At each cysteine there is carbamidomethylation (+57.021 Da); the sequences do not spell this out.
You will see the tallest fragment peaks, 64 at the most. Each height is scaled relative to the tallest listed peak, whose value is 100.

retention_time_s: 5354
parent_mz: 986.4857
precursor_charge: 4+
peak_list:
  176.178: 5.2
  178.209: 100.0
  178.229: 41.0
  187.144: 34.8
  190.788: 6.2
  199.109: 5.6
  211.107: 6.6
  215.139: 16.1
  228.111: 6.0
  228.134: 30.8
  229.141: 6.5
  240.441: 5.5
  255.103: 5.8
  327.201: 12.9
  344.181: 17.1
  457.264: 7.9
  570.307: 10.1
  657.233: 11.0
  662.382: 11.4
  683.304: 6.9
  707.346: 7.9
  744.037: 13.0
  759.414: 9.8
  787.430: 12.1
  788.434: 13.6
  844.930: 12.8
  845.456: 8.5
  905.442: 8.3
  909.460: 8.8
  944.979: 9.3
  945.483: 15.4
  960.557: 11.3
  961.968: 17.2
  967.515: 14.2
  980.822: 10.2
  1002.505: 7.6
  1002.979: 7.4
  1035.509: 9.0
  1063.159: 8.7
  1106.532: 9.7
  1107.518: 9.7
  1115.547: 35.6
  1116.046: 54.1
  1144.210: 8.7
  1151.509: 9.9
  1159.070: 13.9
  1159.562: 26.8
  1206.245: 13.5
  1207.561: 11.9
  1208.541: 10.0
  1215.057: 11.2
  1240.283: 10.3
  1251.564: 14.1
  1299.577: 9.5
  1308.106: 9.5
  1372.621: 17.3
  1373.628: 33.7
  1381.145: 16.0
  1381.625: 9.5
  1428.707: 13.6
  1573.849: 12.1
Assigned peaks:
  570.307 y6+
  707.346 y7+
  967.515 y9+
  1573.849 y15+
  787.430 y15++
  844.930 y16++
  909.460 y17++
  944.979 y18++
  1002.505 y19++
  1115.547 y21++
  744.037 y21+++
  1159.070 y22++
  1206.245 y32+++
  228.134 b2+
  327.201 b3+
  1144.210 b30+++
  1106.532 y21-H2O++
  211.107 b2-NH3+
  961.968 b16-NH3++
  657.233 int PEDAED
  945.483 y18++ isotope
  1116.046 y21++ isotope
  1159.562 y22++ isotope
Top candidate: LNVWDLSK[GG]IGEEQSPEDAEDGPPELLFIHGGHTAK
Conf.: very likely
Also possible: none
Modified residues: a diglycine remnant of ubiquitin on K8 | Chemical formula: C174H264N46O59 | Monoisotopic mass: 3941.9072 Da | Intensity explained: 40% | Cleavages seen: 13 of 34 | Source protein: Histone-binding protein RBBP4 (RBBP4, Q09028) | Protein positions: 342-376 | Species: Homo sapiens

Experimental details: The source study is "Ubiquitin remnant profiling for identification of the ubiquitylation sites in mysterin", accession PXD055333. Derived from Homo sapiens. Experimental condition: strain: HEK293T; material: cells; genotype: mysterin RING finger mutant (H4014N) overexpression; extract: K-ε-GG ubiquitin remnant peptide enrichment. Proteolytic enzyme: trypsin. Fragment spectra were generated by HCD and measured on Orbitrap Fusion Lumos.